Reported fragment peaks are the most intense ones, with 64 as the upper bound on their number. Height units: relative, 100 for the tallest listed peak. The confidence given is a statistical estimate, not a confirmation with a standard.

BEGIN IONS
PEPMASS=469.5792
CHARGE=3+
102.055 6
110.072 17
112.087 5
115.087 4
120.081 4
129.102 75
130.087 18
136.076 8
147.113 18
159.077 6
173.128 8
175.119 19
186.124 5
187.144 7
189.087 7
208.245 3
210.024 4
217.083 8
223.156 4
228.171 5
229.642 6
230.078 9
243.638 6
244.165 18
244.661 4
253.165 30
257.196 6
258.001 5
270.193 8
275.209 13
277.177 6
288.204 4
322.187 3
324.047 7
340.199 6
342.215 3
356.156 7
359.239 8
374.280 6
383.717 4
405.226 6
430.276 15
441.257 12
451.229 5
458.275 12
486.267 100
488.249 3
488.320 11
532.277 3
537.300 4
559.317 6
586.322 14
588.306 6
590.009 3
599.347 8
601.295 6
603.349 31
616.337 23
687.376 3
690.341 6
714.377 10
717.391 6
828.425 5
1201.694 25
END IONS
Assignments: {"y1 +R": 175.119, "y2 +I": 288.204, "y3 +A": 359.239, "y4 +A": 430.276, "y5 +E": 559.317, "y6 +G": 616.337, "y7 +T": 717.391, "b2 +KG": 186.124, "b6": 532.277, "b8 +SA": 690.341, "y2-H2O": 270.193, "y3-NH3": 342.215, "b7-H2O": 601.295, "immonium E": 102.055, "immonium R-NH3": 112.087}
Top candidate: KGSASTSATGEAAIR [strong]
Theoretical neutral mass: 1405.7161 Da
Error: -0.2 ppm
Intensity explained: 17%
Bonds covered: 9 of 14
Precursor neutral mass: 1405.716 Da
Residues the ladder does not order: K1-G2, S3-T6, S7-A8

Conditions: Peptides were generated by digestion with trypsin. The mass spectrometer used for acquisition was Orbitrap Fusion. The peak lists were processed by MaxQuant, which moves fragments of known charge to their 1+ m/z.